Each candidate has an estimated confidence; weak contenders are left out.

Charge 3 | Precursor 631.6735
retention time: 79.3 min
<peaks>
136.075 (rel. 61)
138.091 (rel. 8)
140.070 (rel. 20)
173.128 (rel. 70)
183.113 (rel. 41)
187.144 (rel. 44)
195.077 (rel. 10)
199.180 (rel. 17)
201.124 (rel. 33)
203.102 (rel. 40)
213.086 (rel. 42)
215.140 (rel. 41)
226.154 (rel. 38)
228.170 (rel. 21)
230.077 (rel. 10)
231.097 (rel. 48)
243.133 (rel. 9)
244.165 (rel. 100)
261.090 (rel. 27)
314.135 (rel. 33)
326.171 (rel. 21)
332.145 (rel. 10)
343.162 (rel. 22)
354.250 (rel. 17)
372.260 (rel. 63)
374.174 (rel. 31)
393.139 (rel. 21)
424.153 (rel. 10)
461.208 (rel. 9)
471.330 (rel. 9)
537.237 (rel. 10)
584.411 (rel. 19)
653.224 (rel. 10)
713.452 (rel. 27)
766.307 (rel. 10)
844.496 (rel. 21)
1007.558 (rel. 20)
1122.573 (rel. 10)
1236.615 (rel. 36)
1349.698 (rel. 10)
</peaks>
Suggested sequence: ISETLLNDYMELVKPK
Posterior probability: 0.99
PTMs: none | Chemical formula: C85H141N19O27S | Share of listed intensity explained: 86% | Bond coverage: 11 of 15 | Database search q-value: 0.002 | Protein match: Branched-chain-amino-acid aminotransferase (ilvE, A0A1I7MYP2) | Order taken from the database: I1-S2, E3-L5, P15-K16
Peak annotations:
y2	244.165
y3	372.260
y4	471.330
y5	584.411
y6	713.452
y7	844.496
y8	1007.558
y9	1122.573
y10	1236.615
y11	1349.698
b2	201.124
y2-H2O	226.154
y3-H2O	354.250
b2-H2O	183.113
a2	173.128
TL-CO internal	187.144
ET-CO internal	203.102
ET-H2O internal	213.086
TL internal	215.140
VK internal	228.170
ND internal	230.077
ET internal	231.097
EL internal	243.133
ME internal	261.090
LND internal	343.162
MEL internal	374.174
NDY internal	393.139
YME internal	424.153
YMEL internal	537.237
imm Y	136.075

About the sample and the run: Material from Hyphomicrobium sp. MC8b was analysed. The sample: strain: MC8b; material: cells; medium: mineral minimal medium; time: exponential phase; genome: PRJEB40967. The peptides result from digestion with trypsin. Spectrometer: Q Exactive HF.